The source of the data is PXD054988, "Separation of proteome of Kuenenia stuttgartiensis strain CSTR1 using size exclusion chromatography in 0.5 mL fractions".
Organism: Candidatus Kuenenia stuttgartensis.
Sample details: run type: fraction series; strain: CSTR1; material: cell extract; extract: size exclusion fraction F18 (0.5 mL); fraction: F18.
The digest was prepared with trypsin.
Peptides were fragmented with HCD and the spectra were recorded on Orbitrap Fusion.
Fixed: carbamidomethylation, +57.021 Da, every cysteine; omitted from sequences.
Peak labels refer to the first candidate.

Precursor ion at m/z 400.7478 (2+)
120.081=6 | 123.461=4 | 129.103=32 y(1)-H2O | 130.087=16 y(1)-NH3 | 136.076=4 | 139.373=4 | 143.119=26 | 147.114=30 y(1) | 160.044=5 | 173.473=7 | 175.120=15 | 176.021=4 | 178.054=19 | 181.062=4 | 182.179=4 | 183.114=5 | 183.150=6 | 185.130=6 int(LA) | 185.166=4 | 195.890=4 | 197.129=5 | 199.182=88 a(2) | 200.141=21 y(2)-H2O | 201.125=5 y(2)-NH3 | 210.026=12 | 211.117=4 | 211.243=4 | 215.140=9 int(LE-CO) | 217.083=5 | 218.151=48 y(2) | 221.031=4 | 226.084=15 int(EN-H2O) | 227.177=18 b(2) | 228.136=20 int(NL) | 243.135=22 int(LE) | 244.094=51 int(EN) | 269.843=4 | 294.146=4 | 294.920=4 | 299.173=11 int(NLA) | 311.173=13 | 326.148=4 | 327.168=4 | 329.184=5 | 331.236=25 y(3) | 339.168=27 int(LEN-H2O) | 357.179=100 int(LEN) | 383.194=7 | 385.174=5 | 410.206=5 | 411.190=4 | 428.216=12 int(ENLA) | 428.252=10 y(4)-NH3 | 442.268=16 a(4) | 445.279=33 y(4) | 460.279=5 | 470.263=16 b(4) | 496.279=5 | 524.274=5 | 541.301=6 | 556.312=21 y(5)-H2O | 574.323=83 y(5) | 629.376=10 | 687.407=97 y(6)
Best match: ILENLAK
Confidence in the match: 0.98
Modified residues: none
Elemental formula: C36H65N9O11
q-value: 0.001
Precursor neutral mass: 799.481 Da